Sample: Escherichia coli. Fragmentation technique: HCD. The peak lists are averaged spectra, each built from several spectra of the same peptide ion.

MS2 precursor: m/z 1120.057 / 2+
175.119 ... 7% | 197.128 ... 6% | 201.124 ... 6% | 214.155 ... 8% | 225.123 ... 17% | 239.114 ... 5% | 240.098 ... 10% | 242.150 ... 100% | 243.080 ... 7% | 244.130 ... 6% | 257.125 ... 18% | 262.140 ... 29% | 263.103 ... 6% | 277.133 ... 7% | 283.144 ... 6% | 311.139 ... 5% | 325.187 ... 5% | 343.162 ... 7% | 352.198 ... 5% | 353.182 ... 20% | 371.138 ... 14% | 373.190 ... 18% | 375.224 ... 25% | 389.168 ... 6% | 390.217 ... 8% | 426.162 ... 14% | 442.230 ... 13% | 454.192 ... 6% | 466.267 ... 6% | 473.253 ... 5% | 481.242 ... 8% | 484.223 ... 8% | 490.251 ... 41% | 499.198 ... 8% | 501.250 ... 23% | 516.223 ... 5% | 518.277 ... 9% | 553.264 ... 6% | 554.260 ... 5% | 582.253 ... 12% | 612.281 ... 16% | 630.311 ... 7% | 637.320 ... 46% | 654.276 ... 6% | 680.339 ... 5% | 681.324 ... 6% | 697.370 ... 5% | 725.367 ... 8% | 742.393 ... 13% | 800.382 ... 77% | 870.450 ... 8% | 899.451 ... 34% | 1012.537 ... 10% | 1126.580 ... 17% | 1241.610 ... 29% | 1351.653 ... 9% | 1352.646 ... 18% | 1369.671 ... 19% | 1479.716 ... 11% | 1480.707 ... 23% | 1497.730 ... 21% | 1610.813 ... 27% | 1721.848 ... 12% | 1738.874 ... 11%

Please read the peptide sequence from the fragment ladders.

For precursor m/z 1120.057 and charge 2+: neutral mass 2238.099 Da.

y-ion series, C-terminus onward, starting at 19.018 (water plus a proton):
y2 262.140: +243.122 = a gap that could be D + K, or R + S
y3 375.224: +113.084 = L/I
y4 490.251: +115.027 = D
y5 637.320: +147.069 = F
y6 800.382: +163.062 = Y
y7 899.451: +99.069 = V
y8 1012.537: +113.086 = L/I
y9 1126.580: +114.043 = N
y10 1241.610: +115.030 = perhaps D
y11 1369.671: +128.061 = Q
y12 1497.730: +128.059 = Q
y13 1610.813: +113.083 = L/I
y14 1738.874: +128.061 = Q
Whole peptide (MH+) minus the last y ion: 500.23 = a stretch of undetermined residues

b ions: N-terminus first, starting mass one proton (1.007):
b2 242.150: +241.143 = a gap that could be L/I + Q
b3 373.190: +131.040 = M
b4 501.250: +128.060 = Q
b6 742.393: +241.143 = a gap that could be L/I + Q
b7 870.450: +128.057 = Q

The steps fix <241.143>MQQLQQ<115.030>NLVYFDL<243.122>, where a mass stands for residues that they leave open. Leu and Ile weigh the same, so both are written L.

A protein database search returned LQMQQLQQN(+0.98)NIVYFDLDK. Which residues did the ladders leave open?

241.143 Da is LQ, whose residues add up to 241.143.
115.030 Da is N(+0.98), whose residues add up to 115.027.
243.122 Da is DK, whose residues add up to 243.122.
The whole peptide comes to 2238.099 Da, against 2238.099 measured.

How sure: 0.95
Next best: LQMQQLQQNN(+0.98)IVYFDLDK (confidence 0.05)
Annotated peaks, taking the likeliest candidate:
242.150  b2
800.382  y6
637.320  y5
490.251  y4
899.451  y7
1241.610  y10
262.140  y2
1610.813  y13
375.224  y3
1480.707  y12-NH3
501.250  b4
1497.730  y12
1369.671  y11
373.190  b3
257.125  QQ internal
1352.646  y11-NH3
1126.580  y9
225.123  b2-NH3
612.281  b5-NH3
426.162  YFD internal
742.393  b6
442.230  N(+0.98)NIV internal
1721.848  y14-NH3
1738.874  y14
1479.716  y12-H2O
1012.537  y8
1351.653  y11-H2O
870.450  b7
484.223  b4-NH3
214.155  a2
725.367  b6-NH3
343.162  N(+0.98)NI internal
244.130  y2-H2O
283.144  YF-CO internal
263.103  FD internal
473.253  a4
516.223  QMQQ internal
311.139  YF internal